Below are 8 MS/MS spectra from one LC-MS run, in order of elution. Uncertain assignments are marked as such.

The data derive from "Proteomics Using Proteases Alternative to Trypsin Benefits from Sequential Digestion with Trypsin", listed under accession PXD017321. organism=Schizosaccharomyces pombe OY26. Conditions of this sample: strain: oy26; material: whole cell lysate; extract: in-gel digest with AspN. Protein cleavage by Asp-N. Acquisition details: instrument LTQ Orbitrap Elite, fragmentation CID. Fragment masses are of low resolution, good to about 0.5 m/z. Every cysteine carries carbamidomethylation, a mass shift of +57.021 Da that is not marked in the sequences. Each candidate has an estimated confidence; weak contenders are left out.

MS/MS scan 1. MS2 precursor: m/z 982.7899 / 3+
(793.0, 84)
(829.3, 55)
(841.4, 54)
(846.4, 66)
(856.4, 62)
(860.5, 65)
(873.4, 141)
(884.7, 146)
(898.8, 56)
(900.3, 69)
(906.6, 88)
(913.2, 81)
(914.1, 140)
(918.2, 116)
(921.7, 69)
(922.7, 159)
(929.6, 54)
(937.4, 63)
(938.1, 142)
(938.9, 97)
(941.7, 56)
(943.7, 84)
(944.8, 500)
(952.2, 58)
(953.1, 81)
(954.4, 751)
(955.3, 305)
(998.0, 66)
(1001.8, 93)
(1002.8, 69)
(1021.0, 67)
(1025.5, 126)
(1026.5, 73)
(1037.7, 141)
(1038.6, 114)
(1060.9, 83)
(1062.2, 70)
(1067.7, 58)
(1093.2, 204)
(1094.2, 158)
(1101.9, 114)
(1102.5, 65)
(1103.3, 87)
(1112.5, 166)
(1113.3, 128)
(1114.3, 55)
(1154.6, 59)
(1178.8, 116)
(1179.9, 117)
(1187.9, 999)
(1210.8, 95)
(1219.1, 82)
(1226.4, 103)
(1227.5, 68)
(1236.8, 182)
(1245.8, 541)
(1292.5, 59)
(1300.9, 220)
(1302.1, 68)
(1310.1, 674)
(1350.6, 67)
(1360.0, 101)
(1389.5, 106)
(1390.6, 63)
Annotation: y7 (954.4), y8 +A (1025.5), y9 +S (1112.5), y10 +N (1226.4), y11 +Y (1389.5), y15^2 (938.1), y17^2 +AK (1037.7), y20^2 +GNE (1187.9), y22^2 +EN[Deamidated] (1310.1), y23^3 +V (906.6), y24^3 +N (944.8), y7 M+1 (955.3), y8 M+1 (1026.5), y9 M+1 (1113.3), y10 M+1 (1227.5), y11 M+1 (1390.6)
Peptide: DNVEN[Deamidated]GNEAKRSLEYNSAPNYRELY
Confidence: likely, 75%
Alternatives: DNVENGN[Deamidated]EAKRSLEYNSAPNYRELY (unlikely, 10%)
The site of the modification is ambiguous.

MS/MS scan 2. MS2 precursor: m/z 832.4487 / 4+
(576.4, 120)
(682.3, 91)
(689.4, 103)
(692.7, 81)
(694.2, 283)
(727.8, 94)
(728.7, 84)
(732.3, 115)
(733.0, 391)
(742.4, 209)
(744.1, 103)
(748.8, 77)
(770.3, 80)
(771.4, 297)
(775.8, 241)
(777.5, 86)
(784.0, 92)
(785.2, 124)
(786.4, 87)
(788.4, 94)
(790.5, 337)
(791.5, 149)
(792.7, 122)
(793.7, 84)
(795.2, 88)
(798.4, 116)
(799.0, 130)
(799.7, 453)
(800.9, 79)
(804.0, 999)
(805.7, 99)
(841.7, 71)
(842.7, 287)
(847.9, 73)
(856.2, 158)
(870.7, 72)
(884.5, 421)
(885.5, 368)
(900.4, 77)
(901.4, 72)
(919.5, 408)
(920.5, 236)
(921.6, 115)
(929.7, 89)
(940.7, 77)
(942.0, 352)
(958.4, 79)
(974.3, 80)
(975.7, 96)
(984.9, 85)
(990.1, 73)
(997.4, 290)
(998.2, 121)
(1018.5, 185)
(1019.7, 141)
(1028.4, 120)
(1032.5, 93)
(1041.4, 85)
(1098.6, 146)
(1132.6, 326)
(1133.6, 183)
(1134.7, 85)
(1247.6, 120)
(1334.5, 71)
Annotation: y4 (576.4), y5 +L (689.4), y6 +T (790.5), y7 +E (919.5), y8 +V (1018.5), y9 +N (1132.6), y10 +N[Deamidated] (1247.6), y11 +S (1334.5), b13^2 (748.8), b14^2 +T (799.7), b15^2 +I (856.2), b16^2 +G (884.5), b18^2 +PK (997.4), y6 M+1 (791.5), y7 M+1 (920.5), y8 M+1 (1019.7), y9 M+1 (1133.6)
Peptide: DIPAVNRRTSIICTIGPKSN[Deamidated]NVETLCKLR
Confidence: possible, 40%
Alternatives: DIPAVNRRTSIICTIGPKSNN[Deamidated]VETLCKLR (unlikely, 35%)
The site of the modification is ambiguous.

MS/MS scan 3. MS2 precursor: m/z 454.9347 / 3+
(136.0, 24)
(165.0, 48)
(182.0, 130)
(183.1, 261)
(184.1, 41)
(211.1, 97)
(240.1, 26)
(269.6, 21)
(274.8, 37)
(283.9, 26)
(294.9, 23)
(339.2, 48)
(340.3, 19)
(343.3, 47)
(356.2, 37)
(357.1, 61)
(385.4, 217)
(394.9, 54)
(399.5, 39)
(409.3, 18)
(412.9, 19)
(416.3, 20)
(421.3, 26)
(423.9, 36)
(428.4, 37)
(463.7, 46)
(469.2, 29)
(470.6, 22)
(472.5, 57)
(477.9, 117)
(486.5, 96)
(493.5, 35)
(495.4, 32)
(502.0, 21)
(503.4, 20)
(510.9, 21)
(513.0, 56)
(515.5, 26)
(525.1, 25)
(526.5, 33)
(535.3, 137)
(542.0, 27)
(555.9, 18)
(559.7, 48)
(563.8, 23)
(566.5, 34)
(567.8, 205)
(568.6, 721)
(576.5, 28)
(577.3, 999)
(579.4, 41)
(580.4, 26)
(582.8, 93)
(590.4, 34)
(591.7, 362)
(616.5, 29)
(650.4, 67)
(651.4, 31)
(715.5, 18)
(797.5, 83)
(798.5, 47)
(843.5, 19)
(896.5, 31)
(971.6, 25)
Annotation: y1 +Y (182.0), y4 +RQI (579.4), y5 +A (650.4), y6 +F (797.5), y7 +V (896.5), y9^2 +QK (577.3), b2 +[Delta:H(2)C(2)]-AI (211.1), b3 +Q (339.2), b5 +KV (566.5), b10^2 (591.7), y9-H2O^2 (567.8), a2 (183.1), b10-NH3^2 or b10-H2O^2 (582.8), y5 M+1 (651.4), y6 M+1 (798.5)
Peptide: [Delta:H(2)C(2)]-AIQKVFARQIY
Confidence: probable, 85%
Calculated mass: 1361.7820 Da; Bonds covered: 7 of 10; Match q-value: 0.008

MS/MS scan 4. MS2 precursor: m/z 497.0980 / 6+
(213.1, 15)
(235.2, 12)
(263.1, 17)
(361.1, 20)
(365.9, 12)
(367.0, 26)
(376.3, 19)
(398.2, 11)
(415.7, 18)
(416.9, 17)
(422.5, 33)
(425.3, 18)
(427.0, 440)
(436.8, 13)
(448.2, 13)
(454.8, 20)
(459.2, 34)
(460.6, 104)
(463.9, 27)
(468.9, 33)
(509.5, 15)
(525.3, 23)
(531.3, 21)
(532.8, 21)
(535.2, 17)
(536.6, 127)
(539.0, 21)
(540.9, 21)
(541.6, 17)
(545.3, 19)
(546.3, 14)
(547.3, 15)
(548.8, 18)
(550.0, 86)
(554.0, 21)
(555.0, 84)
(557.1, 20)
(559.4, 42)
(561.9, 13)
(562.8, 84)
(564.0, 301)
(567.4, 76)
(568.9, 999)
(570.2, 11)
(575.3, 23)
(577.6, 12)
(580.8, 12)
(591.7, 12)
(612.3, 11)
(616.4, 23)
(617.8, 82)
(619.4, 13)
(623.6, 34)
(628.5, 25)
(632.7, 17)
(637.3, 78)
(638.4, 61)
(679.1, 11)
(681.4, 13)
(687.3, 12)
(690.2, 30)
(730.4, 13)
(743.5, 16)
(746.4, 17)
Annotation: y12^2 (690.2), y12^3 (460.6), y14^3 +DI (536.6), y15^3 +P (568.9), y16^3 +F (617.8), b9^2 (564.0), b10^2 +F (637.3), y15-H2O^3 (562.8), b9-H2O^2 (555.0)
Peptide: DPISRFCSYFPDINAAITKRNHKLL as its M+1 isotope
Confidence: probable, 90%
Calculated mass: 2975.5440 Da; Bonds covered: 4 of 24; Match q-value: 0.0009

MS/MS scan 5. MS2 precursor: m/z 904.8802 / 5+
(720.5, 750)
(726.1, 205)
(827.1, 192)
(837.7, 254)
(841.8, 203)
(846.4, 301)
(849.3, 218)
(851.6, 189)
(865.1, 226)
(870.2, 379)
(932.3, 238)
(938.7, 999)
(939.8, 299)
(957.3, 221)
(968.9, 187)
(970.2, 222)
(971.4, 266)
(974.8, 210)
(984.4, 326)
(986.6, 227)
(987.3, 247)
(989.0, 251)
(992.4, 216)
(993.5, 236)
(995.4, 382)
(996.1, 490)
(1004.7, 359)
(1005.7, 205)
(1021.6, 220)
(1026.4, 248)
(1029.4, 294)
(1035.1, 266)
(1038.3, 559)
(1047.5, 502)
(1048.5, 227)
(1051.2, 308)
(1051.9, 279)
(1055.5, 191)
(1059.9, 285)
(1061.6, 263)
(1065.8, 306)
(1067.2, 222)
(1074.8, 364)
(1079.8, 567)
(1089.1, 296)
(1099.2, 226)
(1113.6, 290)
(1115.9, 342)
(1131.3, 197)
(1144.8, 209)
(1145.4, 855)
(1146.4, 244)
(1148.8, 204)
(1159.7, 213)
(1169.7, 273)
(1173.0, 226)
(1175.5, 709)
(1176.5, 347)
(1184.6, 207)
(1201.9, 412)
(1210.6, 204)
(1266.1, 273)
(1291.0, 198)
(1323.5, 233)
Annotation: y9 (1175.5), b17^2 (989.0), b19^2 +VT (1089.1), b20^2 +I (1145.4), b22^2 +IQ (1266.1), b23^2 +N (1323.5), y19^2 or y29^3 (1173.0), y9 M+1 (1176.5)
Peptide: DM[Oxidation]SKRAGELTTEELER[Deamidated]IVTIIQNPSQFKIPSWFLNRQK
Confidence: unlikely, 15%
Alternatives: DM[Oxidation]SKR[Deamidated]AGELTTEELERIVTIIQNPSQFKIPSWFLNRQK (unlikely, 10%); DM[Oxidation]SKRAGELTTEELERIVTIIQNPSQFKIPSWFLNRQK as its M+1 isotope (unlikely, 5%)

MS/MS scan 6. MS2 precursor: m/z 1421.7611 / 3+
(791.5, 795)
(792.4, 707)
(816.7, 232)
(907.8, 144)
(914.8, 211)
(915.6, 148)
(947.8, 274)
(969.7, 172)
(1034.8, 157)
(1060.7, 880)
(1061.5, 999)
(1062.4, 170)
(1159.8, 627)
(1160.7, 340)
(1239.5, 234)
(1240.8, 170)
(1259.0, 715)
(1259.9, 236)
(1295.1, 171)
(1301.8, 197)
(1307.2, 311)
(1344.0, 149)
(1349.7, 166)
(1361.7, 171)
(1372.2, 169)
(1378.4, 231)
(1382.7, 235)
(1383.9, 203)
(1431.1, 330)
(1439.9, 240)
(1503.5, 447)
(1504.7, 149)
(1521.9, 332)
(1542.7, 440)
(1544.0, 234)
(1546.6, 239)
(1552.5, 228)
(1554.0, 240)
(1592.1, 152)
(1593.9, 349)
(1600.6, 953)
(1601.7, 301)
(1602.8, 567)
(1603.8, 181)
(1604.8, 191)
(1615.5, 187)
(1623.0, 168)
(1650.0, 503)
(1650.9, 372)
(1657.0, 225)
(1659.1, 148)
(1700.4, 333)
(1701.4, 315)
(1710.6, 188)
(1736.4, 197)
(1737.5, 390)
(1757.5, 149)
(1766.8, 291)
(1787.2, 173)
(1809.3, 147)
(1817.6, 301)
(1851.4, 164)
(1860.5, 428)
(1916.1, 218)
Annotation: y6 (791.5), y9 +PGD (1060.7), y10 +V (1159.8), y11 +V (1259.0), y13 +HF (1542.7), y14 +N (1657.0), y18^2 (1034.8), y30^2 (1700.4), y35^3 (1307.2), b25^3 (907.8), b28^2 +HFV (1552.5), b32^2 (1736.4), y11-H2O (1240.8), y10 M+1 (1160.7), y11 M+1 (1259.9)
Peptide: TKDAESTMTVGTYLAQRLVEIGIKNHFVVPGDYNLRLL as its M+1 isotope
Confidence: possible, 50%
Alternatives: TKDAESTMTVGTYLAQRLVEIGIKN[Deamidated]HFVVPGDYNLRLL (unlikely, 20%); TKDAESTMTVGTYLAQ[Deamidated]RLVEIGIKNHFVVPGDYNLRLL (unlikely, 10%); TKDAESTMTVGTYLAQRLVEIGIKNHFVVPGDYN[Deamidated]LRLL (unlikely, 5%)

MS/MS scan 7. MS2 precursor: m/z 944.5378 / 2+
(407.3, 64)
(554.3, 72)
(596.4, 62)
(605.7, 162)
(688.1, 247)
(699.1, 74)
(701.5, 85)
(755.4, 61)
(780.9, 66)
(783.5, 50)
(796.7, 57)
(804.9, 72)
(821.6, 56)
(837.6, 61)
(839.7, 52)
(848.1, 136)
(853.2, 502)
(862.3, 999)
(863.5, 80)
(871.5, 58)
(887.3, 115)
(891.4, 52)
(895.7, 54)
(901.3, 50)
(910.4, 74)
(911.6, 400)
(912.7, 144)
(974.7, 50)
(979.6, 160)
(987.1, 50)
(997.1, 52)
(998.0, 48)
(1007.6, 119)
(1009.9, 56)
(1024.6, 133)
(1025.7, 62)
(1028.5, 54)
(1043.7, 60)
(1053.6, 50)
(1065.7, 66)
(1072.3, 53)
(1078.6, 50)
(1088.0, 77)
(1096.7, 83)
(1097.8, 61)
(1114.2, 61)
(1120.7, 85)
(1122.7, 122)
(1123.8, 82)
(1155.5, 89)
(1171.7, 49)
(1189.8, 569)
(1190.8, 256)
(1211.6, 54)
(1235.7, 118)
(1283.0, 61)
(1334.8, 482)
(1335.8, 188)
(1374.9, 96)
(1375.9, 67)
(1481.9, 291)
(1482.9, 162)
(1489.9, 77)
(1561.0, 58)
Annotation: y3 +KLF (407.3), y8 (979.6), y10 +PL (1189.8), y12 +GQ (1374.9), y12^2 (688.1), y13 +N[Deamidated] (1489.9), y14 +A (1561.0), y14^2 (780.9), y15^2 +I (837.6), y16^2 +V (887.3), b11 (1122.7), b12 +I (1235.7), b13 +V (1334.8), b14 +F (1481.9), b16^2 +KL (862.3), y10-H2O (1171.7), b16-H2O^2 (853.2), b11 M+1 (1123.8), y10 M+1 (1190.8), b13 M+1 (1335.8), y12 M+1 (1375.9), b14 M+1 (1482.9)
Peptide: DVIAN[Deamidated]GQPLGRIVFKLF
Confidence: probable, 90%
Alternatives: DVIANGQ[Deamidated]PLGRIVFKLF (unlikely, 5%)
The site of the modification is ambiguous.
Calculated mass: 1887.0618 Da; Bonds covered: 12 of 16; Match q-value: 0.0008

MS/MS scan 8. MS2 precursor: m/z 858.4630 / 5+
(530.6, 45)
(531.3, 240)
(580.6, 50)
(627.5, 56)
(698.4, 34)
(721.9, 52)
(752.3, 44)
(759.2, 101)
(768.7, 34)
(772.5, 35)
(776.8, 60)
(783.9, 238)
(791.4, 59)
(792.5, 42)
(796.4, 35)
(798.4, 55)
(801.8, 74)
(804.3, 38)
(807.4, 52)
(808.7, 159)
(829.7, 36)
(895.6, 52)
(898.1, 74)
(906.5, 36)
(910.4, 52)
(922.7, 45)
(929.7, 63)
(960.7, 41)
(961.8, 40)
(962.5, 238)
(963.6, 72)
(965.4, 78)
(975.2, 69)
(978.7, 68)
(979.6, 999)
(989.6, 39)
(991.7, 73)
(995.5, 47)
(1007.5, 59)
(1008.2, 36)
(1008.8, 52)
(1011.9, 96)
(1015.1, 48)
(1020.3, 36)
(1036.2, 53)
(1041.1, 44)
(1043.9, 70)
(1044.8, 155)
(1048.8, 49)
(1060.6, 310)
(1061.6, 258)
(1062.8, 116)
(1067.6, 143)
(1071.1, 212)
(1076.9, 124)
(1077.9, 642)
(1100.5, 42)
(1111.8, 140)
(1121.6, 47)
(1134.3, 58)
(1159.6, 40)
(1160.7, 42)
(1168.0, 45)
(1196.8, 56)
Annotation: -
Peptide: unidentified